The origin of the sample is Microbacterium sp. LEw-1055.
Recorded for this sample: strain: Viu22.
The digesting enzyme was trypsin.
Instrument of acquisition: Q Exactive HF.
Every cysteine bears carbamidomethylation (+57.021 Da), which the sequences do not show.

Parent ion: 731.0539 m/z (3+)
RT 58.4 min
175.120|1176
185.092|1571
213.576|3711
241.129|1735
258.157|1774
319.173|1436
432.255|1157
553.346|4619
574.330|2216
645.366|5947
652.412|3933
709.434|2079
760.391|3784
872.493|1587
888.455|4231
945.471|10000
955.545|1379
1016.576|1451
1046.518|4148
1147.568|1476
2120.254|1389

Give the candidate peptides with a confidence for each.
TRPVVVGYTATTGGADAAALGSR
Estimated probability: 99%
Also possible: none

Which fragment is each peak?
175.12 -> y1 | 319.17 -> y3 | 432.26 -> y4 | 574.33 -> y6 | 645.37 -> y7 | 760.39 -> y8 | 888.46 -> y10 | 945.47 -> y11 | 1046.52 -> y12 | 1147.57 -> y13 | 258.16 -> b2 | 553.35 -> b5 | 652.41 -> b6 | 709.43 -> b7 | 872.49 -> b8 | 241.13 -> b2-NH3 | 955.55 -> b9-H2O

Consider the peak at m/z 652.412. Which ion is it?
m/z 652.412 is due to b6, that is, the first 6 residues (TRPVVV), charge 1+.

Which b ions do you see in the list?
b2, b5, b6, b7 and b8.

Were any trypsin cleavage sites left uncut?
There are none.